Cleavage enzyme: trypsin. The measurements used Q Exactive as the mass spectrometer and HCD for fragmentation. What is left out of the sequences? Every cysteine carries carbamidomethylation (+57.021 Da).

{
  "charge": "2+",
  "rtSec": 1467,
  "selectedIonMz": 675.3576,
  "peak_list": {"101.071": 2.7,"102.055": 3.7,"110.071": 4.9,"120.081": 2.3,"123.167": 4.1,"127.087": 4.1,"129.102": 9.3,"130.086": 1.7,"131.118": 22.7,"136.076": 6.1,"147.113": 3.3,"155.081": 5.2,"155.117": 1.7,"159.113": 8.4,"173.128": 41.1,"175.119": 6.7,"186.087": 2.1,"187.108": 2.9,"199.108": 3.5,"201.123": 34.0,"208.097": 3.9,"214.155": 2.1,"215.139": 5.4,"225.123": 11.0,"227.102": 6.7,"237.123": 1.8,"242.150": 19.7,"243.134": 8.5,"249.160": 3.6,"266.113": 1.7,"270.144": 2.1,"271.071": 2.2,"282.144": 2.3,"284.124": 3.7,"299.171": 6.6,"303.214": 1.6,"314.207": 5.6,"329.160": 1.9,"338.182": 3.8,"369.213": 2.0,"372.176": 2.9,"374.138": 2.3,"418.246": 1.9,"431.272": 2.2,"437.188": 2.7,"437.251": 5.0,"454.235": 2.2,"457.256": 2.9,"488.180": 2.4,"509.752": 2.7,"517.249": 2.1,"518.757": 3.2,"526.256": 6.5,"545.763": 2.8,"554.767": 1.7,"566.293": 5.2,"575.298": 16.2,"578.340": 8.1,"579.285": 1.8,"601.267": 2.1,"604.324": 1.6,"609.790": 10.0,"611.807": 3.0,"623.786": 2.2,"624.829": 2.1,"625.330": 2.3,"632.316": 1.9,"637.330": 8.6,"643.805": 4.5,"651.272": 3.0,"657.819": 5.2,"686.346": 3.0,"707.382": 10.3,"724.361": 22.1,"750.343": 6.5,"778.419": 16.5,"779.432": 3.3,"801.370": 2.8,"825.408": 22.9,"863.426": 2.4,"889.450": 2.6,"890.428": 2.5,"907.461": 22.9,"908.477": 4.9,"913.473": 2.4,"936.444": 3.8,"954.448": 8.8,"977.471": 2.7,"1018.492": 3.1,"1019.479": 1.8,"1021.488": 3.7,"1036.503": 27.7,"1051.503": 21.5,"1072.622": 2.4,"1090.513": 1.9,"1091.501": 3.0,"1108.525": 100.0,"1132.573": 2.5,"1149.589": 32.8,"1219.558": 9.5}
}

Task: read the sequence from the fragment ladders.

The neutral mass is 1348.701 Da for the 2+ precursor at m/z 675.3576.

Reading from the C-terminal end, the y series starts at water plus a proton (19.018):
y1 147.113: +128.095 = K
y2 303.214: +156.101 = R
y3 431.272: +128.058 = Q
y4 578.340: +147.068 = F
y5 707.382: +129.042 = E
y6 778.419: +71.037 = A
y7 907.461: +129.042 = E
y8 1036.503: +129.042 = E
y9 1149.589: +113.086 = L/I
Mass difference, last y ion to MH+: 200.12 = tentatively L/I + S, or T + V, order unknown

b ladder as read from the N-terminus, with a proton (1.007) as the base:
b2 201.123: +200.116 = tentatively L/I + S, or T + V, order unknown
b3 314.207: +113.084 = L/I

What the steps support is (200.116 Da)LEEAEFQRK; they leave the rest open. I and L are not distinguished.

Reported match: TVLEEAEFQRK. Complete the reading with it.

200.116 = TV (calculated 200.116)
The peptide's calculated mass is 1348.699 Da.

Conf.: secure, 99%
What each peak is: a2 = 173.128, b2 = 201.123, y9 = 1149.589, y8 = 1036.503, y7 = 907.461, y6 = 778.419, y9^2 = 575.298, y5 = 707.382, y1-18 = 129.102, y4 = 578.340, b3 = 314.207, y9-18^2 = 566.293, imm E = 102.055, y1 = 147.113, y8^2 = 518.757, y8-18 = 1018.492, int. LEE = 372.176, y8-18^2 = 509.752, imm Q = 101.071, y7-18 = 889.450, y7-17 = 890.428, imm F = 120.081, y10^2 iso1 = 625.330, y3 = 431.272, y7^2 = 454.235, y10^2 = 624.829, y8-17 = 1019.479, y1-17 = 130.086, y2 = 303.214